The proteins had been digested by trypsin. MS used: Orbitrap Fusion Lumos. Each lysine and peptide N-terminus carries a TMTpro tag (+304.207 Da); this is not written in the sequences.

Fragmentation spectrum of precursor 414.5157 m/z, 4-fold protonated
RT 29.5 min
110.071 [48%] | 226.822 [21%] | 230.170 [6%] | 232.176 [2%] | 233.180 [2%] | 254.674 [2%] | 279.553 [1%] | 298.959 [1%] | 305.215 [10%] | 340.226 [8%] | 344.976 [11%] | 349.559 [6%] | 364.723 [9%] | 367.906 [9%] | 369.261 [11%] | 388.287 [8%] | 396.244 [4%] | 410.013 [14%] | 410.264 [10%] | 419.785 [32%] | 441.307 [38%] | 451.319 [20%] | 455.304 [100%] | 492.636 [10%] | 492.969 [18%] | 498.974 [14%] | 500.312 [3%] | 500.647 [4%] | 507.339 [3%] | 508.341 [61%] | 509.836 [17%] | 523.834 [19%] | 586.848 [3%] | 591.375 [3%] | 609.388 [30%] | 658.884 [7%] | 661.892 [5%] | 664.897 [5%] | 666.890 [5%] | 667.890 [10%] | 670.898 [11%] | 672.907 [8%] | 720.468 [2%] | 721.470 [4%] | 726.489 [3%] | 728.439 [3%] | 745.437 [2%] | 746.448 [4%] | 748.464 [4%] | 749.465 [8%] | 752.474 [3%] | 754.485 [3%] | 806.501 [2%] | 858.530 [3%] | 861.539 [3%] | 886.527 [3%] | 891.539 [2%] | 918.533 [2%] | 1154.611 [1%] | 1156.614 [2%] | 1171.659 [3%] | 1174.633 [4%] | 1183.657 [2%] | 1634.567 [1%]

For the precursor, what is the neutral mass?
Result 1654.034 Da; calc: (m/z − 1.00728) × 4.

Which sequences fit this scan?
KTAHTGK - 99%

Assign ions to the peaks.
110.071,imm H
254.674,y2++
305.215,whole tag
349.559,b4+++
364.723,y4-H2O++
369.261,b1++
410.013,prec-H2O++++
410.264,prec-H2O++++ M+1
419.785,b2++
451.319,y1
455.304,b3++
508.341,y2
523.834,b4++
591.375,y3-H2O
609.388,y3
728.439,y4-H2O
746.448,y4
918.533,y6

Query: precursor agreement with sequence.
Error in ppm: -0.7 (calculated m/z 414.5160).

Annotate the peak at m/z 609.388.
m/z 609.388 is labelled y3, which refers to the last 3 residues (TGK), charge 1+.

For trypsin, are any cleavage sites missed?
No cut occurred after K1, so the count is 1.